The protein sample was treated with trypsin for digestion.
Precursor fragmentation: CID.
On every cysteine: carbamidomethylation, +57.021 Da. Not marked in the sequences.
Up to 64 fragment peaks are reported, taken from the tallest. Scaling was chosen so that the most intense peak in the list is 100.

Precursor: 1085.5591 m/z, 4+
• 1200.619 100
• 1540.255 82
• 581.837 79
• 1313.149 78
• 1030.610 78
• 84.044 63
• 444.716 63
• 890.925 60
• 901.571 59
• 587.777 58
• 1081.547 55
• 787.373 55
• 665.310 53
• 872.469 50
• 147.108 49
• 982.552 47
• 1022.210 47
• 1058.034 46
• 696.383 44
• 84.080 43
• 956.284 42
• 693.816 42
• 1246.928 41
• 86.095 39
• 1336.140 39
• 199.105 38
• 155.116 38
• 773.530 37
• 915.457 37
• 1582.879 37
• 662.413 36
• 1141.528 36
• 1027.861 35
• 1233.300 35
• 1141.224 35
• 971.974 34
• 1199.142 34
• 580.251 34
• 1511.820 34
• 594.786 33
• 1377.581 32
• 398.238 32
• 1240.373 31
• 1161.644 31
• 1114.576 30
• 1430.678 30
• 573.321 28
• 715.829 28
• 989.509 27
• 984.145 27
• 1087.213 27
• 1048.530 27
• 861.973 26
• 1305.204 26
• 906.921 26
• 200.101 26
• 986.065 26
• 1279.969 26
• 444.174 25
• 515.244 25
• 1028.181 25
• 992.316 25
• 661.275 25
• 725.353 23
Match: MERQELTNWEIAQTVLVALHSSSPTQEVMEEATLIVKK
ID confidence: 90%
PTMs: none
Intensity explained: 33%
Bond coverage: 13 of 37
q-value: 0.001
Precursor neutral mass: 4338.207 Da
Ion assignments: 901.571 y8+ | 1030.610 y9+ | 1161.644 y10+ | 1199.142 y22++ | 1305.204 y24++ | 1511.820 y28++ | 787.373 b6+ | 444.716 b7++ | 594.786 b9++ | 1430.678 b11+ | 715.829 b11++ | 915.457 b15++ | 971.974 b16++ | 984.145 b26+++ | 1540.255 b27++ | 906.921 b15-NH3++ | 1048.530 b18-NH3++ | 84.044 Imm-E-H2O | 84.080 Imm-K-NH3 | 86.095 Imm-L/I